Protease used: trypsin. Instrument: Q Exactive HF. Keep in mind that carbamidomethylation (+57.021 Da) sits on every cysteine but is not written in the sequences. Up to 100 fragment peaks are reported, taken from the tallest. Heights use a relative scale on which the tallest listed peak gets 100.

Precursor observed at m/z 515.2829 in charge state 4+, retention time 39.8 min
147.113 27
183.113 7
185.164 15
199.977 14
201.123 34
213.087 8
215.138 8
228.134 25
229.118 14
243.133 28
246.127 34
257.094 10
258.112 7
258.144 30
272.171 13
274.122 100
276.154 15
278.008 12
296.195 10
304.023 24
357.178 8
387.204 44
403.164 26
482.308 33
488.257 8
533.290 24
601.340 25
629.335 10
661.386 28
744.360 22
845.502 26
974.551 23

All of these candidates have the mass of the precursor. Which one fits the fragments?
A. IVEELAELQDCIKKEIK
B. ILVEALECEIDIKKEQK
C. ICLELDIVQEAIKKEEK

ICLELDIVQEAIKKEEK, choice C.

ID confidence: confident, 99%
Assignments: y1 at 147.11 | internal LD-CO at 201.12 | internal LE-CO at 215.14 | internal VQ at 228.13 | internal LD at 229.12 | internal LE at 243.13 | a2 at 246.13 | y2-H2O at 258.14 | b2 at 274.12 | y2 at 276.15 | internal VQE at 357.18 | b3 at 387.20 | internal CLE at 403.16 | y4 at 533.29 | y10++ at 601.34 | b5 at 629.34 | y5 at 661.39 | b6 at 744.36 | y7 at 845.50 | y8 at 974.55